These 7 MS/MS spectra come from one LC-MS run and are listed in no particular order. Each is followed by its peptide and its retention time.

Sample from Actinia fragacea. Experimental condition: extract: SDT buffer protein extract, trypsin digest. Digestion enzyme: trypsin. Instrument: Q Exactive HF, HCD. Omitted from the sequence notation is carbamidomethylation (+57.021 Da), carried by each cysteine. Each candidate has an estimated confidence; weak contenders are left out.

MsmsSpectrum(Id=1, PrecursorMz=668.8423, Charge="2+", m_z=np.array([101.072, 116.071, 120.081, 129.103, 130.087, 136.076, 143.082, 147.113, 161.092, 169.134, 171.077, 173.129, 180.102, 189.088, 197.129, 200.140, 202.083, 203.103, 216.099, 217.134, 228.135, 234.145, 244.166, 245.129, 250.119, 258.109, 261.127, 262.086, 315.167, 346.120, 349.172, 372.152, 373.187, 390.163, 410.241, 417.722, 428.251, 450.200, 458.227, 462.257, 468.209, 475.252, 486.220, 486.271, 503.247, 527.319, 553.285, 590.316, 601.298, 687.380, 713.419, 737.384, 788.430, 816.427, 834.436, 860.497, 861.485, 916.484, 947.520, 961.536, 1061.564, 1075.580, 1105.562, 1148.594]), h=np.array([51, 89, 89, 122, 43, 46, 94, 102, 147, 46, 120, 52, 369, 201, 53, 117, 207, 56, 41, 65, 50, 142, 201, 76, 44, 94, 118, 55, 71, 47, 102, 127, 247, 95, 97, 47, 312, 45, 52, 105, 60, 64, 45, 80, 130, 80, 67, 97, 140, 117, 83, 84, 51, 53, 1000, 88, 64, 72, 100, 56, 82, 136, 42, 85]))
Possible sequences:
  STSNLPFQIDSK (0.99)
Identified fragments:
147.113	y(1) +K
234.145	y(2) +S
349.172	y(3) +D
462.257	y(4) +I
590.316	y(5) +Q
737.384	y(6) +F
834.436	y(7) +P
417.722	y(7)++
947.520	y(8) +L
1061.564	y(9) +N
1148.594	y(10) +S
189.088	b(2) +ST
390.163	b(4) +SN
503.247	b(5) +L
129.103	y(1)-H2O
130.087	y(1)-NH3
816.427	y(7)-H2O
171.077	b(2)-H2O
258.109	b(3)-H2O
372.152	b(4)-H2O
486.220	b(5)-NH3
161.092	a(2)
475.252	a(5)
200.140	int NL-CO
202.083	int SN
217.134	int PF-CO
228.135	int NL
245.129	int PF
315.167	int SNL
373.187	int PFQ
486.271	int LPFQ
601.298	int PFQID
101.072	Q immonium
120.081	F immonium
Likely co-fragmented peptide: IM(ox)NTFSVVPSPK, 2+, precursor 668.35. Ions: y(2) 244.166, b(2) 261.127, y(4) 428.251, y(5) 527.319, y(7) 713.419, y(9) 961.536, y(10) 1075.580
Retention time: 45.6 min

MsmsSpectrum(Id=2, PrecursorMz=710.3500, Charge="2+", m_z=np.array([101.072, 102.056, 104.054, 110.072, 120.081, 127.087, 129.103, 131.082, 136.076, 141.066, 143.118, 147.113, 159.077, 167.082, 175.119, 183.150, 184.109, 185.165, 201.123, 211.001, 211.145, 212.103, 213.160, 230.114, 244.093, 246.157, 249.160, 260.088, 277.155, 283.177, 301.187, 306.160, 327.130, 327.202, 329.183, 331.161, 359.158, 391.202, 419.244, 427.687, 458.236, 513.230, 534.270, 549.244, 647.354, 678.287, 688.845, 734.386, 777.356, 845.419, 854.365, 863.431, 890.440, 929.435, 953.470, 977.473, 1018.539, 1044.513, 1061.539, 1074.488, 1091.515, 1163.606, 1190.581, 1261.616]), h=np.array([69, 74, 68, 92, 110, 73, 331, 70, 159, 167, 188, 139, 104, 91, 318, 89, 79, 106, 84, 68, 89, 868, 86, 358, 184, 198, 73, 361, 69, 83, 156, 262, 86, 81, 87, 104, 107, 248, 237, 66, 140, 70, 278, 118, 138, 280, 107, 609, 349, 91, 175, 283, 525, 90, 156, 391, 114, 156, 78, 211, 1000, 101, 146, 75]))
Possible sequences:
  GTAVNNESIDIMR (0.99)
Identified fragments:
175.119	y(1) +R
306.160	y(2) +M
419.244	y(3) +I
534.270	y(4) +D
647.354	y(5) +I
734.386	y(6) +S
863.431	y(7) +E
977.473	y(8) +N
1091.515	y(9) +N
1190.581	y(10) +V
1261.616	y(11) +A
159.077	b(2) +GT
230.114	b(3) +A
329.183	b(4) +V
845.419	y(7)-H2O
1074.488	y(9)-NH3
141.066	b(2)-H2O
212.103	b(3)-H2O
131.082	a(2)
301.187	a(4)
201.123	int SI
244.093	int NE
102.056	E immonium
104.054	M immonium
Retention time: 38.9 min

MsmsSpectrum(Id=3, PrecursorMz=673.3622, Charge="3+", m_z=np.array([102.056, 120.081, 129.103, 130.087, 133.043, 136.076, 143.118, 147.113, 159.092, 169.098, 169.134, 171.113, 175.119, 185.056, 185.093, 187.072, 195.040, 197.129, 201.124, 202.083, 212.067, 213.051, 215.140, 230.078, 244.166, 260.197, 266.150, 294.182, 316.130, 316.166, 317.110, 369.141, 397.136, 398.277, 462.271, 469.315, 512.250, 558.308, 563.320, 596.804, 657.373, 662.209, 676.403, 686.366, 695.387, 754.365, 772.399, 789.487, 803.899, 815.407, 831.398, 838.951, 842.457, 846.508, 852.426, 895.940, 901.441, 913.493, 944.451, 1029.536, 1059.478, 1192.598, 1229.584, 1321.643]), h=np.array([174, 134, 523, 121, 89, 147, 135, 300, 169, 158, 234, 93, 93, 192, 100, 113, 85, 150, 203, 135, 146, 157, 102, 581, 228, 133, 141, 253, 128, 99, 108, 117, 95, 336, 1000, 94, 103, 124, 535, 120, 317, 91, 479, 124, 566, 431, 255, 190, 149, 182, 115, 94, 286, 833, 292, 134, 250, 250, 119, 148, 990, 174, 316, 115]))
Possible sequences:
  KGLVCQEEDIGLLTPAFK (0.99)
Identified fragments:
147.113	y(1) +K
294.182	y(2) +F
462.271	y(4) +PA
563.320	y(5) +T
676.403	y(6) +L
789.487	y(7) +L
846.508	y(8) +G
398.277	b(4)
558.308	b(5) +C
686.366	b(6) +Q
815.407	b(7) +E
944.451	b(8) +E
1059.478	b(9) +D
1229.584	b(11) +IG
129.103	y(1)-H2O
130.087	y(1)-NH3
169.098	b(2)-NH3
143.118	int GL-CO
171.113	int GL
197.129	int LT-H2O
215.140	int LT
316.166	int PAF
102.056	E immonium
120.081	F immonium
133.043	C(cam) immonium
Retention time: 58.4 min

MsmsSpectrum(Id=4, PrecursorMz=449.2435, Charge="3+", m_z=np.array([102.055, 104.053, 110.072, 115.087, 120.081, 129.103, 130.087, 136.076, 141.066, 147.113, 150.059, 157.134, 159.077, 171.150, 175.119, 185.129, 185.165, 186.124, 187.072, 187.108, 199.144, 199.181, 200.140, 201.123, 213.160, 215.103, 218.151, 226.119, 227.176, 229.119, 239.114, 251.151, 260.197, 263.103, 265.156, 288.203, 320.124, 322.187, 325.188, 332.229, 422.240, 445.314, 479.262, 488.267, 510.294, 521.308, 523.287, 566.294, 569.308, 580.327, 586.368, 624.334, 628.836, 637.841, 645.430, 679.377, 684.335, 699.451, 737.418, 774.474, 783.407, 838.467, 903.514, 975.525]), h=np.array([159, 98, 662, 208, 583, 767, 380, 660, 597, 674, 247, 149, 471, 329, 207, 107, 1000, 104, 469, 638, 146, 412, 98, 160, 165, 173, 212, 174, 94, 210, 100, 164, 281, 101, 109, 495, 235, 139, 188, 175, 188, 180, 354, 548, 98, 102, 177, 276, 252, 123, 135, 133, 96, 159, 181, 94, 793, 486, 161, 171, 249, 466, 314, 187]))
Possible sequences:
  ADALHTLNSYLK (0.99)
Identified fragments:
147.113	y(1) +K
260.197	y(2) +L
510.294	y(4) +SY
624.334	y(5) +N
737.418	y(6) +L
838.467	y(7) +T
975.525	y(8) +H
488.267	y(8)++
580.327	y(10)++ +AL
637.841	y(11)++ +D
187.072	b(2) +AD
129.103	y(1)-H2O
130.087	y(1)-NH3
479.262	y(8)-H2O++
628.836	y(11)-H2O++
159.077	a(2)
322.187	int ALH
110.072	H immonium
136.076	Y immonium
Retention time: 47.9 min

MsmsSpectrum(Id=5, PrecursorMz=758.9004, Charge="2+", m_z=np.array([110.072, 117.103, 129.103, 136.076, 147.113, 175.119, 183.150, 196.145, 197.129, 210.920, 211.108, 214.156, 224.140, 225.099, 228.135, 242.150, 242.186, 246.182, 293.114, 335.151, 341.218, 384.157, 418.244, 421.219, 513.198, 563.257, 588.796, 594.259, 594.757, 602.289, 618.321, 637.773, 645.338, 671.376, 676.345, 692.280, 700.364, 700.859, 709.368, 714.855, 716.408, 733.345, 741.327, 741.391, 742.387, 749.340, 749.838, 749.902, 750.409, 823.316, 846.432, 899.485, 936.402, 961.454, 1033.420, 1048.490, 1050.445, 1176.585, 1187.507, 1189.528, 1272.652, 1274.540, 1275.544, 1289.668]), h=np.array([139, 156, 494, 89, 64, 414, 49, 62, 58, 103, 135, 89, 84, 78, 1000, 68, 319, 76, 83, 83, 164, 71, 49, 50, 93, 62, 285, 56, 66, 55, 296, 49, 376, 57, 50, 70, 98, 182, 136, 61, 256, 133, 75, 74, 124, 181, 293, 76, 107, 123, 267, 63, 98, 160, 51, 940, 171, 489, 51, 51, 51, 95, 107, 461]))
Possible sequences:
  VQLKSDLDAEKDR (0.99)
Identified fragments:
175.119	y(1) +R
418.244	y(3) +KD
618.321	y(5) +AE
733.345	y(6) +D
846.432	y(7) +L
961.454	y(8) +D
1048.490	y(9) +S
1176.585	y(10) +K
588.796	y(10)++
1289.668	y(11) +L
645.338	y(11)++
709.368	y(12)++ +Q
228.135	b(2) +VQ
341.218	b(3) +L
671.376	b(6) +KSD
899.485	b(8) +LD
1272.652	y(11)-NH3
700.364	y(12)-H2O++
700.859	y(12)-NH3++
211.108	b(2)-NH3
749.902	precursor-H2O++
214.156	int QL-CO
242.150	int QL
242.186	int LK
750.409	precursor-H2O++ isotope
Retention time: 16.3 min

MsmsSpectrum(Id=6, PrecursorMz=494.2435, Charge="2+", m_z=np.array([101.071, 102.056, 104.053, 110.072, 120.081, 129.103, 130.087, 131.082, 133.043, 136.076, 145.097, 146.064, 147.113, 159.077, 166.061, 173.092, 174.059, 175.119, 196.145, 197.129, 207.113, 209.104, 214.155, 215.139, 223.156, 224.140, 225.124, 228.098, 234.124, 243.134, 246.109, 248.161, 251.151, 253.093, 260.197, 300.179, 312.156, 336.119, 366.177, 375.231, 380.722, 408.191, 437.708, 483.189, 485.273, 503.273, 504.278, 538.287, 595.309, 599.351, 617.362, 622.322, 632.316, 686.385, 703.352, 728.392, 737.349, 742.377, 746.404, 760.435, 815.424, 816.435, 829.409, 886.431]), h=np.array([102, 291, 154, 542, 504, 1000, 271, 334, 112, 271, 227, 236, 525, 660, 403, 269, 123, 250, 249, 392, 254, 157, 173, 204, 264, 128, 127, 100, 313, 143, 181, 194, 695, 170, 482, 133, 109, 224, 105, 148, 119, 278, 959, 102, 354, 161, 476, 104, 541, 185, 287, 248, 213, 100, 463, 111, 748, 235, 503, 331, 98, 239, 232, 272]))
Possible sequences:
  TGSFGYDLK (0.99)
Identified fragments:
147.113	y(1) +K
260.197	y(2) +L
538.287	y(4) +YD
595.309	y(5) +G
742.377	y(6) +F
829.409	y(7) +S
886.431	y(8) +G
159.077	b(2) +TG
246.109	b(3) +S
129.103	y(1)-H2O
130.087	y(1)-NH3
228.098	b(3)-H2O
131.082	a(2)
336.119	int GYD
483.189	int FGYD
120.081	F immonium
136.076	Y immonium
Retention time: 33.0 min

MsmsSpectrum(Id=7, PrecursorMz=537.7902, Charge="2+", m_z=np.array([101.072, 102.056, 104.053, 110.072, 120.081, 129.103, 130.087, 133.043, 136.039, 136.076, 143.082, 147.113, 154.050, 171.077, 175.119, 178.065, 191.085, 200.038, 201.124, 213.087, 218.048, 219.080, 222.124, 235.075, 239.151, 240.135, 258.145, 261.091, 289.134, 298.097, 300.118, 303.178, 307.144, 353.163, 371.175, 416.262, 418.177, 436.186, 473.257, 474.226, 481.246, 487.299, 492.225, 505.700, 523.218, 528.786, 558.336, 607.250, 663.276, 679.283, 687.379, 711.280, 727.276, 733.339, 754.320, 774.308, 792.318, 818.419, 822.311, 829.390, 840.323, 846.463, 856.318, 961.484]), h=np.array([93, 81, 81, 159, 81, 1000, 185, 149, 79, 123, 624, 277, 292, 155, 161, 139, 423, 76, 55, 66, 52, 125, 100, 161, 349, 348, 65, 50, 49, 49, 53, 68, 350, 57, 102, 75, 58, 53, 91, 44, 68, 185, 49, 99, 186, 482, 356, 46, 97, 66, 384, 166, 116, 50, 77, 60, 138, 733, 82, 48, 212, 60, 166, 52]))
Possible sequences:
  QKMEAALQR (0.99)
Identified fragments:
175.119	y(1) +R
303.178	y(2) +Q
416.262	y(3) +L
487.299	y(4) +A
558.336	y(5) +A
687.379	y(6) +E
818.419	y(7) +M
239.151	b(2)-H2O
240.135	b(2)-NH3
371.175	b(3)-NH3
101.072	a(1)
528.786	precursor-H2O++
102.056	E immonium
104.053	M immonium
Retention time: 12.6 min